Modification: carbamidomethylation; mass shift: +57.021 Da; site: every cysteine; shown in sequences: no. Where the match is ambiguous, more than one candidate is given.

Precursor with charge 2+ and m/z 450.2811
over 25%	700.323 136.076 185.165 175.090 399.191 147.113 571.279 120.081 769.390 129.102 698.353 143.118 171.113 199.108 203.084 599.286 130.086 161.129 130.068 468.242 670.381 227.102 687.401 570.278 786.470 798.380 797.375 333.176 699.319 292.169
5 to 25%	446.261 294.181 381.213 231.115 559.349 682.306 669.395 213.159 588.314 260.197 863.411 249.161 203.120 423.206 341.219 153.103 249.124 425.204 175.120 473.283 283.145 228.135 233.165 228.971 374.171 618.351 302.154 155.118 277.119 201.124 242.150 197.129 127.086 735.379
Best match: IVQLIGEK (near certain)
Elemental formula: C41H74N10O12; Monoisotopic mass: 898.5488 Da; Explained intensity: 24%; Backbone bonds with an ion: 6 of 7; Neutral mass: 898.548 Da
Explained peaks: 129.102 y1-H2O+; 130.086 y1-NH3+; 147.113 y1+; 185.165 a2+; 213.159 b2+; 333.176 y3+; 341.219 b3+; 446.261 y4+; 559.349 y5+; 669.395 y6-H2O+; 670.381 y6-NH3+; 687.401 y6+; 786.470 y7+

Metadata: Sample details: organism: Metallosphaera javensis; material: whole cells; treatment: none (host monoculture). The digesting enzyme was trypsin. Acquisition: HCD on Orbitrap Exploris 480.